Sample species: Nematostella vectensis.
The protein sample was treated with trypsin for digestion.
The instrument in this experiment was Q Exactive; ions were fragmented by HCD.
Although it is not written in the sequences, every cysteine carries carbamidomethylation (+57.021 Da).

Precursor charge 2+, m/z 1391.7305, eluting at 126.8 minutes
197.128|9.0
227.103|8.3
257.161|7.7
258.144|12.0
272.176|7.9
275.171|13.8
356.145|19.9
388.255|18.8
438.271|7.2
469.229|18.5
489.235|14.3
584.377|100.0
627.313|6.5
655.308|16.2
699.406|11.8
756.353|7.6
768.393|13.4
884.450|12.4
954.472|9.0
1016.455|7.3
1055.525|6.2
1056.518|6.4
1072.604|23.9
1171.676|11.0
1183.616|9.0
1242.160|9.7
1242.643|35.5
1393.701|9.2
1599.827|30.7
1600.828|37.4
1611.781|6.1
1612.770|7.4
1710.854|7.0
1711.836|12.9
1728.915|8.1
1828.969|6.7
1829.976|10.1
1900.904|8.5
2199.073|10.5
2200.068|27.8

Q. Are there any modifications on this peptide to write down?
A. None to report.

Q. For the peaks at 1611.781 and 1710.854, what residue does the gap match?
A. Measured gap 99.073 versus residue mass 99.068: a match to valine (V).

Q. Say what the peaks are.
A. 275.171 = y2 +QK | 388.255 = y3 +I | 584.377 = y5 +PV | 699.406 = y6 +D | 1072.604 = y9 +PYL | 1171.676 = y10 +V | 1599.827 = y14 | 1828.969 = y16 +TK | 655.308 = b5 | 768.393 = b6 +L | 954.472 = b7 +W | 1055.525 = b8 +T | 1183.616 = b9 +K | 1611.781 = b13 | 1710.854 = b14 +V | 2199.073 = b18 | 257.161 = y2-H2O | 258.144 = y2-NH3 | 272.176 = a2 | 627.313 = a5 | 197.128 = int. VP | 227.103 = int. PE | 356.145 = int. PEE | 438.271 = int. PVIQ | 469.229 = int. LPEE | 489.235 = int. PYLD | 756.353 = int. PEELWT | 1600.828 = y14 isotope | 1829.976 = y16 isotope

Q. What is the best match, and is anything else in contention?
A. WLPEELWTKPSEDVPYLDPVIQK
Estimated confidence: 90%
Not ruled out: none

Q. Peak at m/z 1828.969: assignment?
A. Ion: y16. m/z: 1828.969. Corresponds to the last 16 residues (TKPSEDVPYLDPVIQK), charge 1+.

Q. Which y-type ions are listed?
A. y2, y3, y5, y6, y9, y10, y14 and y16.